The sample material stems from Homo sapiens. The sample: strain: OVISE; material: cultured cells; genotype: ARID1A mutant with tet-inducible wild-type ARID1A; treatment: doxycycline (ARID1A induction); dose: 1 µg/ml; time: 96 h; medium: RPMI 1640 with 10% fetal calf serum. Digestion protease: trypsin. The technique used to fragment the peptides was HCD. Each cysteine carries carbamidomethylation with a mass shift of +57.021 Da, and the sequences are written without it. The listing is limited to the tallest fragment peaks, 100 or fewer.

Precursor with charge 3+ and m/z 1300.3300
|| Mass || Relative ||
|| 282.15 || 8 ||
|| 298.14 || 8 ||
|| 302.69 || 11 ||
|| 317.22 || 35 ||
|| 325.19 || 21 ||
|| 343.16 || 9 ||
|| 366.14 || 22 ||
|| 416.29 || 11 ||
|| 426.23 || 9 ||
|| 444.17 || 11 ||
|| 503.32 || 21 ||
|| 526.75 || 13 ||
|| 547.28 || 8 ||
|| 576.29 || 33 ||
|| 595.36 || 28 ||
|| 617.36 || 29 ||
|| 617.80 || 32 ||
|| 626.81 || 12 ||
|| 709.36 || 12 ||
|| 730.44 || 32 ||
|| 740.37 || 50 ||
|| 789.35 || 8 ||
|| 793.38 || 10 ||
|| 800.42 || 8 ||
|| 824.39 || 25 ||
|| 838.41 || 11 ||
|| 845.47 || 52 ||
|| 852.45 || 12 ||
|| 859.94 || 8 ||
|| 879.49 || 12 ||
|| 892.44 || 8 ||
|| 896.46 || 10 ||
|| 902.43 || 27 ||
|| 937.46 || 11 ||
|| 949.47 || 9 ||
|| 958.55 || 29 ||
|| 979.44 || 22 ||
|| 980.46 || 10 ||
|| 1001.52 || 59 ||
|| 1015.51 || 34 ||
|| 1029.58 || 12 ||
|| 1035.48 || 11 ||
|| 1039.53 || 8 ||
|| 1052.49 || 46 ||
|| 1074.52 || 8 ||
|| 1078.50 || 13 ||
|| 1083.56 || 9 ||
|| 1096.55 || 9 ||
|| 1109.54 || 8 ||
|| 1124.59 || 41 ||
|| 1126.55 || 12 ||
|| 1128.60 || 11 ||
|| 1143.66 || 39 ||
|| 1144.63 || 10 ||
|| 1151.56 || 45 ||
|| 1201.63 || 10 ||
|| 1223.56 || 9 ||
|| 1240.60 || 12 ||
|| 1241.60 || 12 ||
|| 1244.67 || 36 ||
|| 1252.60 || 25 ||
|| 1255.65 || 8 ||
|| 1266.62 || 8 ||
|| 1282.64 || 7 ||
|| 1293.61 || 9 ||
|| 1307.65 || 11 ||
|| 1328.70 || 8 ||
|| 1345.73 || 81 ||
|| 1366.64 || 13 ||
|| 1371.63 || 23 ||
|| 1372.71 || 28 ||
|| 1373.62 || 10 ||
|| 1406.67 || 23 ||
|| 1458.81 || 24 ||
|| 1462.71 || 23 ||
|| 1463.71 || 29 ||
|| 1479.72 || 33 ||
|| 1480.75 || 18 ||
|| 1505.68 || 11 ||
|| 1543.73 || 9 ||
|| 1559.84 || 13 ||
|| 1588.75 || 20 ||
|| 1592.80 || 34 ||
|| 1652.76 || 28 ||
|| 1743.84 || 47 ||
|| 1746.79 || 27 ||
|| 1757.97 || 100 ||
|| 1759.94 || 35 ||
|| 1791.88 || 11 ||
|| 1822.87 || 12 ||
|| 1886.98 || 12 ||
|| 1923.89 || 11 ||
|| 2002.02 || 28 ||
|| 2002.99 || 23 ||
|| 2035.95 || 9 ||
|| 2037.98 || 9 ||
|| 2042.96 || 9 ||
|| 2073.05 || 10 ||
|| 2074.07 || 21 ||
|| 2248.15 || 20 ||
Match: (+42.01)-M(+15.99)IQTPDADLDVTNIIQADEPTTLTTNALDLNSVLGK [fairly confident, 90%]
Modified residues: acetylation on the N-terminus and oxidation on M1
Calculated mass: 3897.9405 Da
Intensity explained: 34%
Bonds covered: 17 of 35
Protein match: Aminoacyl tRNA synthase complex-interacting multifunctional protein 2 (AIMP2, Q13155)
Protein positions: 79-114
Measured neutral mass: 3897.968 Da
Peak labels:
1757.97,y17
1345.73,y13
1001.52,y19(2+)
845.47,y8
1143.66,y11
1244.67,y12
317.22,y3
730.44,y7
958.55,y9
617.36,y6
2002.02,y19
1458.81,y14
503.32,y5
2074.07,y20+i
1559.84,y15
1886.98,y18
879.49,y17(2+)
1029.58,y10
444.17,internal QADE
416.29,y4
2073.05,y20
343.16,internal DLN
1328.70,y13-NH3